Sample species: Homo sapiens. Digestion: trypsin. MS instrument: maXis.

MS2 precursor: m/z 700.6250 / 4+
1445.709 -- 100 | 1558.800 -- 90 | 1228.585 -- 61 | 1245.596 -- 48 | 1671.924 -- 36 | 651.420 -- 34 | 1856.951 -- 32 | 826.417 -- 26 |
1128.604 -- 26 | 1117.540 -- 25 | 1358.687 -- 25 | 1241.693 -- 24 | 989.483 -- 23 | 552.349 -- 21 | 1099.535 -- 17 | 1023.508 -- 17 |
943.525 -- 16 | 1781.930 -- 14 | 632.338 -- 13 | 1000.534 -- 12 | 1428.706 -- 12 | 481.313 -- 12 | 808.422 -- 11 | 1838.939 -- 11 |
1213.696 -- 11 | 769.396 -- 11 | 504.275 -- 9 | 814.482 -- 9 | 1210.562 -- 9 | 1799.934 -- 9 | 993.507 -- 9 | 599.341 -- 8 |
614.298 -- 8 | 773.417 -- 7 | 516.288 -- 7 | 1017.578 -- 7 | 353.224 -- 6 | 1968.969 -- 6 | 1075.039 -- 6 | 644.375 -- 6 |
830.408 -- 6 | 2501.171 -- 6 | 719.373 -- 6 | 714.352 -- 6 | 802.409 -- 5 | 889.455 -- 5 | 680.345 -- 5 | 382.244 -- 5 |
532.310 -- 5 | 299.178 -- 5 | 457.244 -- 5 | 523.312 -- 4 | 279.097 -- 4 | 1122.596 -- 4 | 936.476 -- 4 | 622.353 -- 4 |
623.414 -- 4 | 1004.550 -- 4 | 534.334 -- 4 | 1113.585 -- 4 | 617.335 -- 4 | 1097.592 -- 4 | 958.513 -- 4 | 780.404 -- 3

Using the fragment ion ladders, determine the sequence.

The precursor ion at m/z 700.6250 carries charge 4+, so its neutral mass is 2798.471 Da.

Stepping through the y ions from the C-terminus, beginning from water plus a proton (19.018):
y 504.275: +485.257 = a gap (residues unknown)
y 632.338: +128.063 = Q
y 769.396: +137.058 = H
y 826.417: +57.021 = G
y 989.483: +163.066 = Y
y 1117.540: +128.057 = Q
y 1245.596: +128.056 = Q
y 1358.687: +113.091 = L/I
y 1445.709: +87.022 = S
y 1558.800: +113.091 = L/I
y 1799.934: +241.134 = a gap consistent with L/I + Q
y 1856.951: +57.017 = G
From the last y ion to the whole peptide (MH+): 942.53 = a gap (residues unknown)

b ladder, starting at 1.007 for a proton, read from the N-terminus:
b 552.349: +551.342 = a gap (residues unknown)
b 651.420: +99.071 = V
b 814.482: +163.062 = Y
b 943.525: +129.043 = E
b 1128.604: +185.079 = a gap consistent with A + N, or G + Q
b 1241.693: +113.089 = L/I

Joining the ladders at b 1128.604 and y 1799.934: 128.05 = Q

Combined: (551.342 Da)VYEGQLLSLQQYGHQ(485.257 Da). These steps give only the mass of each gap. I and L are not distinguished.

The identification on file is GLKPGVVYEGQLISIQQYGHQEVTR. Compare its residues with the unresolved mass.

551.342 = GLKPGV (calculated 551.343)
485.257 = EVTR (calculated 485.260)
Whole peptide: calculated 2798.472 Da, measured 2798.471.

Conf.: 0.99
Fragment annotation: int. KPGV = 382.244; int. SIQQ = 457.244; y4 = 504.275; b6 = 552.349; y10-H2O 2+ = 614.298; y5 = 632.338; b7 = 651.420; y12-H2O 2+ = 714.352; y6 = 769.396; b8 = 814.482; y7 = 826.417; b9 = 943.525; y8 = 989.483; y17 2+ = 993.507; y18 2+ = 1075.039; y9-H2O = 1099.535; y9 = 1117.540; b11 = 1128.604; a12 = 1213.696; b12 = 1241.693; y10 = 1245.596; y11 = 1358.687; y12 = 1445.709; y13 = 1558.800; y15-H2O = 1781.930; y15 = 1799.934; y16-H2O = 1838.939; y16 = 1856.951; y17-NH3 = 1968.969
Looks chimeric with: DYVSQFEGSALGK (2+, m/z 700.84): b2 = 279.097; y6 = 532.310; y8 = 808.422; y9 = 936.476; y10 = 1023.508